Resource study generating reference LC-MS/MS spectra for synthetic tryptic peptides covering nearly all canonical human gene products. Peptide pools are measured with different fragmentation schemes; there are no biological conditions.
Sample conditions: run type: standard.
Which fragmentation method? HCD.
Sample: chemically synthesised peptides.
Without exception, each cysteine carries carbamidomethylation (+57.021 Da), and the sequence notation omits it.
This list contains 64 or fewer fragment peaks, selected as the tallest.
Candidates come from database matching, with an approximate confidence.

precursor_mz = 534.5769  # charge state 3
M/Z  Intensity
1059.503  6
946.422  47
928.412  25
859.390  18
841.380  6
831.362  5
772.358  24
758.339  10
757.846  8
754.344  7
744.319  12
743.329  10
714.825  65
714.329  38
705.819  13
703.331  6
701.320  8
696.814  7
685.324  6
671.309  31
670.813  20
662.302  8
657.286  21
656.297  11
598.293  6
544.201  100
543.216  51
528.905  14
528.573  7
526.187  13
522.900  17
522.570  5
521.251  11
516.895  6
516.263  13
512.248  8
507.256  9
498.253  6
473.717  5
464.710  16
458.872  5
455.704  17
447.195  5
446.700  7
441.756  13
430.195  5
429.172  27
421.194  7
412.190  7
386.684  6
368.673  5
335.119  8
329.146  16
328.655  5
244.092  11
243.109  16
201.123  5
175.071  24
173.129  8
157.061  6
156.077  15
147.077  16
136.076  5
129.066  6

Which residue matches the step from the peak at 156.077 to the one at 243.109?
The spacing comes out at 87.032. That corresponds to serine (S), residue mass 87.032.

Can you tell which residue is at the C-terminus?
H (histidine).

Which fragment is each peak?
- y1, 156.077
- y2, 243.109
- y4, 429.172
- y5, 543.216
- y6, 656.297
- y6²⁺, 328.655
- y7, 743.329
- y13²⁺, 670.813
- y14²⁺, 714.329
- y15²⁺, 757.846
- b2, 175.071
- b7, 701.320
- b8, 772.358
- b8²⁺, 386.684
- b9, 859.390
- b9²⁺, 430.195
- b10, 946.422
- b10²⁺, 473.717
- b11, 1059.503
- y5-NH3, 526.187
- y13-NH3²⁺, 662.302
- y14-NH3²⁺, 705.819
- b2-H2O, 157.061
- b3-H2O, 244.092
- b8-H2O, 754.344
- b9-H2O, 841.380
- b9-H2O²⁺, 421.194
- b10-H2O, 928.412
- b10-H2O²⁺, 464.710
- b11-H2O²⁺, 521.251
- b14-H2O²⁺, 671.309
- b15-H2O²⁺, 714.825
- a2, 147.077
- prec-H2O³⁺, 528.573
- prec-NH3³⁺, 528.905
- SL-CO internal, 173.129
- SL internal, 201.123
- PRGEAS internal, 598.293

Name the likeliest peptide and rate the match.
1. SSSPRGEASSLNGESH (confident)

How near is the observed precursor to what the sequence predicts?
The calculated m/z equals 534.5765; accordingly, the error equals +0.7 ppm.

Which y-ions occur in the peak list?
y1, y2, y4, y5, y6, y7, y13, y14 and y15.

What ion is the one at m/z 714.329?
m/z 714.329 = y14²⁺; the last 14 residues (SPRGEASSLNGESH), charge 2+.

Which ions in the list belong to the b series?
b2, b7, b8, b9, b10 and b11.